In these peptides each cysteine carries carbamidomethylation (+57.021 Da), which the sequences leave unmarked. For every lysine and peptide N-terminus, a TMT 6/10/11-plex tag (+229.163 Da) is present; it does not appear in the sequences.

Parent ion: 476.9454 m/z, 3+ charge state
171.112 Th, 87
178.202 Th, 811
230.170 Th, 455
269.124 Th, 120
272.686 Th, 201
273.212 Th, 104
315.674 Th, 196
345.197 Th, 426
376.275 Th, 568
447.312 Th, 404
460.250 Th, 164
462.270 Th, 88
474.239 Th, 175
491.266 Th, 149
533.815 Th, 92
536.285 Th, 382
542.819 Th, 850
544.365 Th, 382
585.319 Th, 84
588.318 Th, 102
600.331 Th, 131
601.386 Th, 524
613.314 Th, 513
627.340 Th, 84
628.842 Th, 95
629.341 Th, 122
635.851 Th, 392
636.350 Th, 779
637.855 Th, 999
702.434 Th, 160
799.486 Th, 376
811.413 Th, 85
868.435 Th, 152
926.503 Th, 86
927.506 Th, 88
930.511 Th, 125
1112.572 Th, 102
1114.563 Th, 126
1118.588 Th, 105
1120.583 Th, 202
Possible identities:
1) DERPTGPAK - near certain, 99%
Mods: only the fixed ones
Calculated mass: 1427.8138 Da
Error: +0.4 ppm
Intensity explained: 50%
Bond coverage: 8 of 8
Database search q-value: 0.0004
Species: Mus musculus
Precursor neutral mass: 1427.814 Da
What each peak is:
y1	376.275
y2	447.312
y3	544.365
y3 2+	272.686
y4	601.386
y5	702.434
y6	799.486
y8 2+	542.819
b1	345.197
b2	474.239
b3 2+	315.674
y8-H2O 2+	533.815
b3-NH3	613.314
b5-NH3	811.413
b6-NH3	868.435
cleaved tag	230.170

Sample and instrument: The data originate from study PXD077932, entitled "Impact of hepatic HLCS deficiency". Sample from Mus musculus. Sample details: run type: fraction series; material: liver; genotype: Hlcs floxed; time: 24 h fasted; tmt mix: eGFP-injected control and iCre-injected Hlcs liver knockout; fraction: 21. Proteins were subjected to digestion with trypsin. Acquisition: HCD on Orbitrap Fusion Lumos.